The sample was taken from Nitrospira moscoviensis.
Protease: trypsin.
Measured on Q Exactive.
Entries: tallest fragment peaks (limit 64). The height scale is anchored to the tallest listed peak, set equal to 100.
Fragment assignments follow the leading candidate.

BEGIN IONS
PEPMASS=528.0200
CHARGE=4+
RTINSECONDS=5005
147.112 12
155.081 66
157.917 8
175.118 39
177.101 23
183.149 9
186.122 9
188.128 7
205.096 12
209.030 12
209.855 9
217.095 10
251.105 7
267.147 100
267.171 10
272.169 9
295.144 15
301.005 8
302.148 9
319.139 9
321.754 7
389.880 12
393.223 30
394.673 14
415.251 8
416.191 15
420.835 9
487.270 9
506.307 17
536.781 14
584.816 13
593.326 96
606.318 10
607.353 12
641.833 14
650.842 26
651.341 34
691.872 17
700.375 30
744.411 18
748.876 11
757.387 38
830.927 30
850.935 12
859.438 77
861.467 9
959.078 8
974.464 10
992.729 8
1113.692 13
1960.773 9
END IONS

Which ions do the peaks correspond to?
PG internal at 155.081; y1 at 175.118; GF-CO internal at 177.101; GF internal at 205.096; a2 at 267.147; b2 at 295.144; FPG internal at 302.148; GFN internal at 319.139; y3 at 393.223; PGFN internal at 416.191; y4 at 506.307; y9 2+ at 536.781; y10-NH3 2+ at 584.816; y10 2+ at 593.326; y5 at 607.353; y11-H2O 2+ at 641.833; y11 2+ at 650.842; y11 2+ isotope at 651.341; y12 2+ at 700.375; y6 at 744.411; y13-NH3 2+ at 748.876; y13 2+ at 757.387; y14 2+ at 830.927; y7 at 859.438

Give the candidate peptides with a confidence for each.
FFPGFNVDLGRDHTLFAR 0.99

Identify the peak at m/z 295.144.
The ion at m/z 295.144 is b2, corresponding to the first 2 residues (FF), charge 1+.

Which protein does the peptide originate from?
Large ribosomal subunit protein bL27 (rpmA, A0A0K2G8Y6), residues 45 to 62.

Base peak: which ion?
The ion a2 accounts for m/z 267.147: the first 2 residues (FF), charge 1+, minus CO.